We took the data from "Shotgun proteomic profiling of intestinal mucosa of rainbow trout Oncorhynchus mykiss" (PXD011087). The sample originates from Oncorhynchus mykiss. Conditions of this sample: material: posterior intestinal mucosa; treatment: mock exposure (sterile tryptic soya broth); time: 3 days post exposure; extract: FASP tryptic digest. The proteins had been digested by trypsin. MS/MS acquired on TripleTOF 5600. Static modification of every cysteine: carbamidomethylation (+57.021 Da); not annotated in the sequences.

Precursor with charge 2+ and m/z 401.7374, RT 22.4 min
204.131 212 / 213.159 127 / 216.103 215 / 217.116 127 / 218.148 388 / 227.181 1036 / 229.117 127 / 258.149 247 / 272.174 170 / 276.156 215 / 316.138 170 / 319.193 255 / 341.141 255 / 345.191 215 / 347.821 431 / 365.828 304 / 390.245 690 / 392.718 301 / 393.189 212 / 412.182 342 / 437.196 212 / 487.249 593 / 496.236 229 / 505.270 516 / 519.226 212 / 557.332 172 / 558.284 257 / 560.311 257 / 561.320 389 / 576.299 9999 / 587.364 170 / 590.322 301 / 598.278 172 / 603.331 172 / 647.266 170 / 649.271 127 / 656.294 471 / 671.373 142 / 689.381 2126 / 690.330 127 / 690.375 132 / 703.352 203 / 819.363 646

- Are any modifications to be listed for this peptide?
  No, none to report.

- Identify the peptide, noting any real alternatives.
  LLADATAK
Reliability: secure
Runners-up: -

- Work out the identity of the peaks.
  218.15 (y2), 319.19 (y3), 345.19 (y7++), 487.25 (y5-H2O), 505.27 (y5), 558.28 (y6-H2O), 576.30 (y6), 671.37 (y7-H2O), 689.38 (y7)

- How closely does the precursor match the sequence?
  The calculated value is m/z 401.7371, and the resulting error is +0.8 ppm.

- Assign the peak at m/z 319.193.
  The peak at m/z 319.193 is assigned to y3, which represents the last 3 residues (TAK), charge 1+.

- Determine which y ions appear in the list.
  y2, y3, y5, y6 and y7.

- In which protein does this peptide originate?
  Talin 1 (tln1, A0A8C7W056), residues 896 to 903.